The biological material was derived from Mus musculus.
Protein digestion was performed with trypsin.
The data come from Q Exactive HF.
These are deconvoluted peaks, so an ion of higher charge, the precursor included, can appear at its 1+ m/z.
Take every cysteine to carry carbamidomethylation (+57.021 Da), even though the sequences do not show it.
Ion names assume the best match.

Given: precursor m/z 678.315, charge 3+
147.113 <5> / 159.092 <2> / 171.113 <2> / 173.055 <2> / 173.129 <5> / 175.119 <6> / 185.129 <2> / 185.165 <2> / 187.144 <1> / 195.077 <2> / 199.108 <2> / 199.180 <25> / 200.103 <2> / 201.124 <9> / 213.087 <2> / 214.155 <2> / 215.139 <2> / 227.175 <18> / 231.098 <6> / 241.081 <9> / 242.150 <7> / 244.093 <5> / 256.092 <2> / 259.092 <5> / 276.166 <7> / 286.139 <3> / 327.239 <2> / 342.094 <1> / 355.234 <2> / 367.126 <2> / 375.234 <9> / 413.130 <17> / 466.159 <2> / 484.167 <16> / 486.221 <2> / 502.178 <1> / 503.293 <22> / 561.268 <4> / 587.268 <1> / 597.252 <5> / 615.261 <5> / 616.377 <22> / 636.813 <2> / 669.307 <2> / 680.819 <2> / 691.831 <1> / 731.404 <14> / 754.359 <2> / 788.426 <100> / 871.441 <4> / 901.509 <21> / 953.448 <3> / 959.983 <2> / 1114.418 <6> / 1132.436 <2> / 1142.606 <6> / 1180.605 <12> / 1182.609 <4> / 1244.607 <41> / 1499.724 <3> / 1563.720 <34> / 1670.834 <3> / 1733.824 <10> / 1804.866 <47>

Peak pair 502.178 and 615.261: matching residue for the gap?
Taking the difference yields 113.083, in agreement with leucine or isoleucine (L/I), residue mass 113.084.

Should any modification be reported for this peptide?
No, none.

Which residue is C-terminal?
R, arginine.

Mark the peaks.
175.12 = y1, 276.17 = y2, 375.23 = y3, 503.29 = y4, 616.38 = y5, 731.40 = y6, 788.43 = y7, 901.51 = y8, 259.09 = b2, 502.18 = b5, 615.26 = b6, 1132.44 = b11, 636.81 = y12-17^2, 241.08 = b2-18, 413.13 = b4-18, 484.17 = b5-18, 597.25 = b6-18, 1114.42 = b11-18, 231.10 = a2, 587.27 = a6, 171.11 = internal LG, 173.06 = internal GD, 173.13 = internal VT-28, 185.13 = internal AL, 187.14 = internal TL-28, 201.12 = internal VT, 214.16 = internal IQ-28, 215.14 = internal TL, 242.15 = internal IQ, 244.09 = internal GDA, 286.14 = internal LGD

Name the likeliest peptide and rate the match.
EEGDALEDDGTLGDIQVTR
ID confidence: very strong, 99%
Runners-up: n/a

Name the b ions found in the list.
b2, b5, b6 and b11.

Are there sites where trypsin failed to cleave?
No missed sites.